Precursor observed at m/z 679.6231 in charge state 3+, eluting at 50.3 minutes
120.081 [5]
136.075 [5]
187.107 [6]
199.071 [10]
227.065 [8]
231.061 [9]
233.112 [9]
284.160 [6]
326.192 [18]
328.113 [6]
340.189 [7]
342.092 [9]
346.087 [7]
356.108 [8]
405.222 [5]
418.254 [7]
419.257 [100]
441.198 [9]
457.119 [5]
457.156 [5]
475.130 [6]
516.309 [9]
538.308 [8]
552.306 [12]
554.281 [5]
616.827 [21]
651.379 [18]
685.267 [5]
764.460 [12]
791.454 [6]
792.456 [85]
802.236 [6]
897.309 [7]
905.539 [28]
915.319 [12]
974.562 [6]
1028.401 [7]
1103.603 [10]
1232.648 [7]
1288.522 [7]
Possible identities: {"(+304.21)-NPYLLS(+79.97)EEEDDDVD": "99%"}
Calculated mass: 2035.8472 Da
Precursor error: +0.1 ppm
Share of listed intensity explained: 60%
Species: Homo sapiens
Observed mass: 2035.847 Da
Termini: one end was not made by the enzyme
Order not shown by the fragments: Y3-L4, S6-D12, V13-D14
Assignments: 136.075 (imm Y), 231.061 (internal DD), 233.112 (y2), 346.087 (internal DDD), 419.257 (b1), 475.130 (internal EDDD), 516.309 (b2), 651.379 (a3), 764.460 (a4), 792.456 (b4), 905.539 (b5), 974.562 (b6-H3PO4), 1103.603 (b7-H3PO4), 1232.648 (b8-H3PO4)

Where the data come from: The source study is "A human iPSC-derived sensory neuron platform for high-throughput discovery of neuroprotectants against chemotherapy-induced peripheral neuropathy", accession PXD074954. The material is from Homo sapiens. Conditions of this sample: run type: fraction series; extract: Fe-NTA phosphopeptide enrichment; fraction: 7. The protease here was trypsin. Instrument: Orbitrap Ascend; fragmentation: HCD.